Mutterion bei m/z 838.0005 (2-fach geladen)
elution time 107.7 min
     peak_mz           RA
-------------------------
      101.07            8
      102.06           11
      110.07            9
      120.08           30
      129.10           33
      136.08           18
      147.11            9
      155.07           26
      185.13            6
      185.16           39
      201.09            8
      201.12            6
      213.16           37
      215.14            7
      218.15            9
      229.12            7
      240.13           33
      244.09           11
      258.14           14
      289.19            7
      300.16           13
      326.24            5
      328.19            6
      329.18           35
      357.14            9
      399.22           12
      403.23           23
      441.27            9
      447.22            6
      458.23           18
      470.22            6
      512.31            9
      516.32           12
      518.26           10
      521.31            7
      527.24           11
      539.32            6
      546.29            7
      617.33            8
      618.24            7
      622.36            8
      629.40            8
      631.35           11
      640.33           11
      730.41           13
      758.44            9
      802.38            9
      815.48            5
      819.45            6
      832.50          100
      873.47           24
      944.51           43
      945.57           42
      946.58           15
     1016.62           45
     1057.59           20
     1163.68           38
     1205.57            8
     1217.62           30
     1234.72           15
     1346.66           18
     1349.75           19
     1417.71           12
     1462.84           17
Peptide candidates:
  LVLDAFALPLTNLFK (99%)
Modifications: none; Precursor error: +6.5 ppm; Share of listed intensity explained: 49%; Source protein: Exportin-2 (CSE1L, P55060); Protein positions: 175-189; Stretches of unproven order: L1-V2, P9-L10, N12-F14
Interpreted peaks:
y7	832.50
y9	1016.62
a2	185.16
y10	1163.68
b2	213.16
int LTN	329.18
y1-H2O	129.10
F immonium	120.08
y12	1349.75
y13	1462.84
y11	1234.72
b7	730.41
int LDA	300.16
int VLDA	399.22
y1	147.11
b5	512.31
b4	441.27
y5	622.36
int LD	229.12
int LT	215.14
y4	521.31
int LDAF	447.22
int PLTNL	539.32
int VLD	328.19
int LD-CO	201.12
b3	326.24

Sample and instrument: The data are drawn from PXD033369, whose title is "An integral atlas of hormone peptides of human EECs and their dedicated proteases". Sampled organism(s): Homo sapiens. The sample: genotype: CPE knockout. Digest: trypsin. MS used: Orbitrap Exploris 480.